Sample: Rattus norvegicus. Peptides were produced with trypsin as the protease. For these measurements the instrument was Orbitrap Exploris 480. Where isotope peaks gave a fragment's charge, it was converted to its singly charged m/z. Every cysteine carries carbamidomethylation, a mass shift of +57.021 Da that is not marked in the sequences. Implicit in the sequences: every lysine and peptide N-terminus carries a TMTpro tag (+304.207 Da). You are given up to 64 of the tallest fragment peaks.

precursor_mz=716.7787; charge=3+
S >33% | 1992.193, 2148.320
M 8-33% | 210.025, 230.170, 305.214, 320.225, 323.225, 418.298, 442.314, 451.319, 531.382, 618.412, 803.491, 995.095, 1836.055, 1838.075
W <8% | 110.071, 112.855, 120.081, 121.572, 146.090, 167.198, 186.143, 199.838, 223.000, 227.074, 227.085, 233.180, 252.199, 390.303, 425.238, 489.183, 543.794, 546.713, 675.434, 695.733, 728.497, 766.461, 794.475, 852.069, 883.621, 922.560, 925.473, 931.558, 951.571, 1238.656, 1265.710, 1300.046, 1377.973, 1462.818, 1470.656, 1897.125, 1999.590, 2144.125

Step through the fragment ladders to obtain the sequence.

The precursor has m/z 716.7787 and charge 3+, which gives a neutral mass of 2147.314 Da.

b-ion ladder, read starting at the N-terminus, from a single proton (1.007):
b1 418.298: +417.291 = L/I with the terminal +304.21
b2 531.382: +113.084 = L/I
b3 618.412: +87.030 = S
b4 675.434: +57.022 = G
b5 803.491: +128.057 = Q
b? 1265.710: +462.219 = a gap (residues unknown)
Whole peptide (MH+, less water) minus the last b ion: 864.60 = a gap consistent with K(+304.21) + K(+304.21)

Putting the steps together: LLSGQ(462.219 Da)(864.60 Da). This is not a full sequence. L stands for leucine or isoleucine, which have the same mass.

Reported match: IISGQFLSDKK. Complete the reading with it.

The gap of 462.219 is FLSD, calculated 462.211.
The gap of 864.60 is K(tmtpro)K(tmtpro), calculated 864.604.
Peptide mass: 2147.314 Da (calculated).

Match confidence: 99%
Fragment assignments:
ion	m/z
prec	2148.320
b1	418.298
whole tag	305.214
b5	803.491
b2	531.382
y1	451.319
y2 2+	442.314
b3	618.412
a1	390.303
b9	1265.710
y2	883.621
b4	675.434
imm F	120.081